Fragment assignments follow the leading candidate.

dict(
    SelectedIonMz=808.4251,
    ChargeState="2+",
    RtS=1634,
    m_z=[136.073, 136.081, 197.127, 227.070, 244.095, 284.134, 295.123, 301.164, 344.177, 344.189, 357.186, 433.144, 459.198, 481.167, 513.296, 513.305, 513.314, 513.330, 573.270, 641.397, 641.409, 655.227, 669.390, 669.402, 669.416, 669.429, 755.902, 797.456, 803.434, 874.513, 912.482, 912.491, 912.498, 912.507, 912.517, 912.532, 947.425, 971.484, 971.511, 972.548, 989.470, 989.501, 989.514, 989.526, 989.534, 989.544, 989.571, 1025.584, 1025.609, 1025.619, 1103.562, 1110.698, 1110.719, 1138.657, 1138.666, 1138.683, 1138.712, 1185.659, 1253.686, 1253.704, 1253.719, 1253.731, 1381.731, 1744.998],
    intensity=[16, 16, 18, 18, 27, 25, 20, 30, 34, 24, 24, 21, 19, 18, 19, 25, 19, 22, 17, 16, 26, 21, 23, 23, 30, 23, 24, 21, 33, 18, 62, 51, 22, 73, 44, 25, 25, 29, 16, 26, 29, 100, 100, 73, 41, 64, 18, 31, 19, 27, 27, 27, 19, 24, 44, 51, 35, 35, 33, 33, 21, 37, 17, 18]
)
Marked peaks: 947.425 is y8; 1103.562 is y10 +GV; 301.164 is b3 +SGR; 513.314 is b5 +IV; 669.402 is b7 +GV; 797.456 is b8 +Q; 912.491 is b9 +D; 1025.584 is b10 +L; 513.296 is b10^2+; 1138.657 is b11 +L; 1253.686 is b12 +D; 1381.731 is b13 +Q; 755.902 is b14^2+ +E; 573.270 is y5-H2O; 284.134 is b3-NH3; 641.409 is a7
Shortlist:
* SGRIVGVQDLLDQES (near certain, 99%)
PTMs: none
Elemental formula: C67H114N20O26
Theoretical neutral mass: 1614.8213 Da
Matched intensity: 21%
Bond coverage: 10 of 14
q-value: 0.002
Source protein: Elongator complex protein 1 (ELP1, O95163)
Location: 68-82
Taxon: Homo sapiens
Observed mass: 1614.836 Da

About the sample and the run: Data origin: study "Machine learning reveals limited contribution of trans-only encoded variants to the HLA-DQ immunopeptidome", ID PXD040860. The material is from Homo sapiens. Recorded for this sample: run type: fraction series; strain: IHW09063; material: HLA-homozygous B lymphoblastoid cells; medium: RPMI with 15% fetal bovine serum and sodium pyruvate; extract: HLA-DQ-bound peptides (SPVL3 antibody affinity eluate); fraction: RP-HPLC fraction 22. No protease was used to prepare these peptides. MS/MS acquired on TripleTOF 5600.